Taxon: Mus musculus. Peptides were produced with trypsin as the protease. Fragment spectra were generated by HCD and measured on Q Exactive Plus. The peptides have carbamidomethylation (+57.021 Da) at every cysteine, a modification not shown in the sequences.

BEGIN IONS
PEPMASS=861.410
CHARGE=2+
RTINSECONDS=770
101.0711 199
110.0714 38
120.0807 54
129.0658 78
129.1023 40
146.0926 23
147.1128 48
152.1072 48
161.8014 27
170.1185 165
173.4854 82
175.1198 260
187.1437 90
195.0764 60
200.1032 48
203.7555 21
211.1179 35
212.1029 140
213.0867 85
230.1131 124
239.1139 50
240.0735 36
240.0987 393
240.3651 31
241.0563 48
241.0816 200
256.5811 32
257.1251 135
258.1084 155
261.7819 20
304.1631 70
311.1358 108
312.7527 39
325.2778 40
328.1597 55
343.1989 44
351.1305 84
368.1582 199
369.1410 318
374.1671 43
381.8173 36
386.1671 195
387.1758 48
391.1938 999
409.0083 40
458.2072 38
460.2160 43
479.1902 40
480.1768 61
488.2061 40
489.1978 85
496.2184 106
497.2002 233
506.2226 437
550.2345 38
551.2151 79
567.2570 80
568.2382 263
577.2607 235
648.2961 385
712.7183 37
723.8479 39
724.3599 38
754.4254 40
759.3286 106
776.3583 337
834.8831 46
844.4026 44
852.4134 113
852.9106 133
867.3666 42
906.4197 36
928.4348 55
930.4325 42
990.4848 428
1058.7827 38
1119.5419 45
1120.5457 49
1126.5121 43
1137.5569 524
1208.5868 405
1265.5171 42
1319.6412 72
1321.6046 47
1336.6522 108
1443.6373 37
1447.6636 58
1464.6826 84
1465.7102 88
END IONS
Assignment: QEQQAFK(+86.04)QAADSER
Est. probability: 90%
Competing matches: -
Modifications: hydroxyisobutyrylation on K7
Calculated mass: 1720.8016 Da
Intensity explained: 75%
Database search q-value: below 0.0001
Residues the ladder does not order: Q1-E2
What each peak is:
- a1, 101.0711
- immonium F, 120.0807
- y1, 175.1198
- int(QA), 200.1032
- a2, 230.1131
- b2-18, 240.0987
- b2-17, 241.0816
- int(QQ), 257.1251
- b2, 258.1084
- y2, 304.1631
- int(QQA), 328.1597
- int(K(+86.04)Q), 343.1989
- b3-18, 368.1582
- b3-17, 369.1410
- y3-17, 374.1671
- b3, 386.1671
- y3, 391.1938
- y4-18, 488.2061
- y4-17, 489.1978
- b4-18, 496.2184
- b4-17, 497.2002
- y4, 506.2226
- b5-18, 567.2570
- b5-17, 568.2382
- y5, 577.2607
- y6, 648.2961
- y12-18^2, 723.8479
- y7-17, 759.3286
- y7, 776.3583
- prec-18^2, 852.4134
- prec-17^2, 852.9106
- y8, 990.4848
- y9-18, 1119.5419
- y9-17, 1120.5457
- y9, 1137.5569
- y10, 1208.5868
- y11-17, 1319.6412
- y11, 1336.6522
- y12-17, 1447.6636